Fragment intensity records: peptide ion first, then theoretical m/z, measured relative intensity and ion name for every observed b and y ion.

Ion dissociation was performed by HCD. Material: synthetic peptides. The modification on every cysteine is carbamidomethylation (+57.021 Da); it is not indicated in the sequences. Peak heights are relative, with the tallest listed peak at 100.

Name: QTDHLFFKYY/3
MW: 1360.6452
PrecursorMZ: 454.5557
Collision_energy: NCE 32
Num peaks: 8
182.08 100 y1
345.14 69 b3
345.14 69 y2
473.24 55 y3
482.20 12 b4
566.78 7 y8(2+)
620.31 39 y4
767.38 20 y5

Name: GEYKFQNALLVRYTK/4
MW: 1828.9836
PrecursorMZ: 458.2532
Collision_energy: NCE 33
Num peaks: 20
147.11 100 y1
187.07 54 b2
248.16 7 y2
284.17 16 y4(2+)
333.70 8 y5(2+)
390.24 39 y6(2+)
411.22 8 y3
446.78 23 y7(2+)
482.30 7 y8(2+)
494.29 22 y12(3+)
548.65 13 y13(3+)
567.32 26 y4
603.35 14 y10(2+)
666.39 59 y5
676.89 43 y11(2+)
740.94 13 y12(2+)
779.48 68 y6
892.56 24 y7
963.60 12 y8
1077.64 20 y9

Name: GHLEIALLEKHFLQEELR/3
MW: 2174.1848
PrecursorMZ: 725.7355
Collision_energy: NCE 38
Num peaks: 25
175.12 15 y1
195.09 100 b2
288.20 22 y2
308.17 26 b3
417.25 5 y3
437.21 15 b4
536.28 11 y8(2+)
546.29 4 y4
550.30 6 b5
621.34 10 b6
674.35 10 y5
721.39 4 y11(2+)
734.42 6 b7
777.94 2 y12(2+)
787.43 26 y6
813.45 5 y13(2+)
847.50 2 b8
870.00 4 y14(2+)
934.50 48 y7
934.52 48 y15(2+)
991.06 2 y16(2+)
1071.56 41 y8
1199.65 15 y9
1328.70 11 y10
1441.78 6 y11

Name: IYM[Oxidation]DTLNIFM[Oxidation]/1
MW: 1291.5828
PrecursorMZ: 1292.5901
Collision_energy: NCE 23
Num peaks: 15
166.05 1 y1
313.12 4 y2
424.19 1 b3
426.21 1 y3
539.22 2 b4
540.25 15 y4
640.26 7 b5
653.33 7 y5
753.35 17 b6
867.39 33 b7
869.41 3 y7
980.48 100 b8
1016.44 6 y8
1127.54 26 b9
1179.51 1 y9

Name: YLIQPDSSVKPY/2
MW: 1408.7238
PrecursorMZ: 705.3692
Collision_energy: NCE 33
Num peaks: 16
182.08 1 y1
277.15 100 b2
279.13 47 y2
390.24 14 b3
407.23 22 y3
446.72 8 y8(2+)
506.30 2 y4
518.30 4 b4
593.33 3 y5
680.36 8 y6
730.38 1 b6
795.39 3 y7
892.44 45 y8
1020.50 3 y9
1133.58 5 y10
1246.67 1 y11

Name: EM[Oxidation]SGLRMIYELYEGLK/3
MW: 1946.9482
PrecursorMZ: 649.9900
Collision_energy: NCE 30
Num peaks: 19
147.11 14 y1
159.11 1 y3(2+)
260.20 5 y2
277.09 7 b2
305.17 3 y5(2+)
317.22 22 y3
446.26 16 y4
609.32 50 y5
613.78 2 b10(2+)
707.87 13 y11(2+)
722.41 50 y6
764.42 9 y12(2+)
792.93 22 y13(2+)
836.44 100 y14(2+)
851.45 48 y7
909.96 5 y15(2+)
934.45 6 b8
1014.51 53 y8
1127.60 2 y9

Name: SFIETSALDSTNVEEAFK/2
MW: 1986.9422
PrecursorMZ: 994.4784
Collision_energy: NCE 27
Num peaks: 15
147.11 34 y1
235.11 81 b2
294.18 26 y2
348.19 59 b3
365.22 32 y3
477.23 20 b4
494.26 25 y4
623.30 38 y5
836.41 24 y7
1024.49 57 y9
1139.52 100 y10
1252.61 61 y11
1323.64 70 y12
1410.67 71 y13
1511.72 54 y14

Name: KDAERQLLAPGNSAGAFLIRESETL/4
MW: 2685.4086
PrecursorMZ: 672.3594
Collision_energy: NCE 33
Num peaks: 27
132.10 90 y1
233.15 80 y2
244.13 9 b2
421.23 14 b7(2+)
444.21 5 b4
460.91 23 b13(3+)
477.77 34 b8(2+)
513.29 95 b9(2+)
561.82 8 b10(2+)
590.33 33 b11(2+)
600.31 8 b5
647.35 69 b12(2+)
690.87 72 b13(2+)
726.38 32 b14(2+)
728.37 17 b6
734.37 36 y6
754.89 66 b15(2+)
790.41 78 b16(2+)
791.42 24 y22(3+)
841.45 18 b7
847.45 77 y7
863.95 30 b17(2+)
954.54 25 b8
960.54 52 y8
1025.57 100 b9
1107.60 32 y9
1235.66 20 y11